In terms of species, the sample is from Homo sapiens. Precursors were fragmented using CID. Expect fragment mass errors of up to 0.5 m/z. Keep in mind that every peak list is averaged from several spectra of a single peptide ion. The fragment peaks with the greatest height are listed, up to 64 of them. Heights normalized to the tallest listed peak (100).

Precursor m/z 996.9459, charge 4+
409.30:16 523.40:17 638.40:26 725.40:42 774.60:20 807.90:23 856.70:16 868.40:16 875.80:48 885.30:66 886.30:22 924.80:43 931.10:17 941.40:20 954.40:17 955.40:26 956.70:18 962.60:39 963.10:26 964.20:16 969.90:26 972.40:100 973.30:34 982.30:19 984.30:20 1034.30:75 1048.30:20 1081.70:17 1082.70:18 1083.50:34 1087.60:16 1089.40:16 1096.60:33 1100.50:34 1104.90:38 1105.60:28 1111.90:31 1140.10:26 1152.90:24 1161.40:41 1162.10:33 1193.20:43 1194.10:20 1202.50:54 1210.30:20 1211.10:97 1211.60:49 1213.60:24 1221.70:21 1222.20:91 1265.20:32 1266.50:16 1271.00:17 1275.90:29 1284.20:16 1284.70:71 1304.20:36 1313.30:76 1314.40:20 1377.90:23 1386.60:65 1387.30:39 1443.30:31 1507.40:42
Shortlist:
1. MDC(cam)EVNNGSSLRDEC(cam)ITNLLVFGFLQSC(cam)SDNSFR, probable, 90%
Intensity explained: 44%
Bond coverage: 14 of 33
Species: Homo sapiens
Order not fixed by the main ion series: M1-N18, S32-R34
Peak assignments:
409.30 → y3
523.40 → y4
638.40 → y5
725.40 → y6
868.40 → y7-NH3
885.30 → y7
886.30 → y7 iso1
954.40 → y8-H2O
955.40 → y8-NH3
972.40 → y8
973.30 → y8 iso1
1048.30 → b18(2+)
1100.50 → y9
1104.90 → b19(2+)
1161.40 → b20(2+)
1211.10 → b21(2+)
1213.60 → y10
1284.70 → b22(2+)
1313.30 → b23(2+)
1377.90 → b24-H2O(2+)
1386.60 → b24(2+)
1443.30 → b25(2+)
1507.40 → b26(2+)